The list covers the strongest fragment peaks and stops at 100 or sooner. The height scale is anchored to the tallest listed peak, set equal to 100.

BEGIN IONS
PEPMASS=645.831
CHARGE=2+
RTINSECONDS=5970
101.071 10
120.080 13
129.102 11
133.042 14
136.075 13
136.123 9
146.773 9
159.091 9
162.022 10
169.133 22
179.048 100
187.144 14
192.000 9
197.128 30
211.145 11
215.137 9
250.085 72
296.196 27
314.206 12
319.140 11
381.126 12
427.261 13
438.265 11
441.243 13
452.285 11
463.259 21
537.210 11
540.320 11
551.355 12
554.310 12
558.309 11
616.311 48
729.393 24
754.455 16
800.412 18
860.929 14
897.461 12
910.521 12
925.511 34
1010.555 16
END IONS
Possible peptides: {"ITVVGVGQVGMAC(cam)": "high, 99%"}
Theoretical neutral mass: 1289.6472 Da | Cleavages seen: 6 of 12 | Protein match: L-lactate dehydrogenase B chain (LDHB, P07195) | Species: Homo sapiens | Peptide ends: one end was not made by the enzyme | Residues the ladder does not order: I1-T2, V4-Q8, V9-G10
Ion assignments: imm. Q (101.07), imm. C(cam) (133.04), y1 (179.05), a2 (187.14), b2-H2O (197.13), b2 (215.14), y2 (250.09), b3-H2O (296.20), b3 (314.21), y3 (381.13), b5-H2O (452.29), y5 (537.21), b6-H2O (551.36), b8 (754.46), b10 (910.52)

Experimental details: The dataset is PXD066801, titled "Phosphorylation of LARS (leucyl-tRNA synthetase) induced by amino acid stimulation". The specimen is from Homo sapiens. The study asks which post-translational modifications leucyl-tRNA synthetase (LARS) acquires when cells are stimulated with amino acids, linked to its lysosomal, mTORC1-activating role. FLAG-tagged LARS expressed in HEK293T cells was affinity-purified after 24 h amino acid starvation or after 1 h amino acid restimulation, and the LARS gel band was analysed for phosphorylation. Recorded for this sample: strain: HEK293T; material: cells; genotype: overexpression of FLAG-tagged LARS; extract: anti-FLAG affinity purification, in-gel digest of LARS band. Proteolysis was carried out with trypsin. The mass spectrometer was Orbitrap Eclipse.